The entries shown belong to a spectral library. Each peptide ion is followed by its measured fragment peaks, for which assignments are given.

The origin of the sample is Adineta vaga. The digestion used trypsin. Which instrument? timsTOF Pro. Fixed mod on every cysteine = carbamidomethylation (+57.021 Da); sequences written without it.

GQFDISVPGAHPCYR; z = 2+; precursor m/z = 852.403
337.151 | 5; 376.187 | 3 <int(FDI)>; 391.165 | 2 <int(QFD)>; 431.158 | 5 <b4-NH3>; 445.209 | 3;
448.186 | 14 <b4>; 479.223 | 7 <y8++>; 484.221 | 4; 498.212 | 2 <y3>; 500.178 | 2;
501.239 | 3; 516.258 | 4; 517.206 | 4; 528.760 | 2 <y9++>; 529.261 | 2 <y9++ isotope>;
533.273 | 7 <a5>; 535.215 | 4; 536.210 | 2; 544.260 | 9; 549.270 | 2;
561.267 | 16 <b5>; 572.274 | 2 <y10++>; 582.223 | 2; 595.266 | 33 <y4>; 597.265 | 5;
599.247 | 15; 602.294 | 2; 615.317 | 4; 616.273 | 15; 620.304 | 2 <y11-NH3++>;
628.816 | 6 <y11++>; 629.317 | 8 <y11++ isotope>; 630.289 | 8 <b6-H2O>; 634.285 | 3; 636.335 | 2;
648.299 | 10 <b6>; 684.338 | 3; 686.327 | 3 <y12++>; 686.837 | 3; 701.362 | 6;
711.352 | 2; 712.336 | 4; 719.370 | 4 <a7>; 729.358 | 16 <b7-H2O>; 731.370 | 2;
732.328 | 13 <y5>; 747.368 | 14 <b7>; 759.860 | 7 <y13++>; 801.336 | 2; 803.362 | 4 <y6>;
843.403 | 2 <p-H2O++>; 843.893 | 6 <p-NH3++>; 844.408 | 5; 860.383 | 7 <y7>; 940.412 | 2 <y8-NH3>;
957.388 | 3; 957.436 | 100 <y8>; 958.387 | 4; 972.481 | 2 <b10>; 1056.506 | 11 <y9>;
1109.537 | 8 <b11>; 1143.503 | 2; 1143.537 | 19 <y10>; 1256.621 | 3 <y11>
Confidence: 99%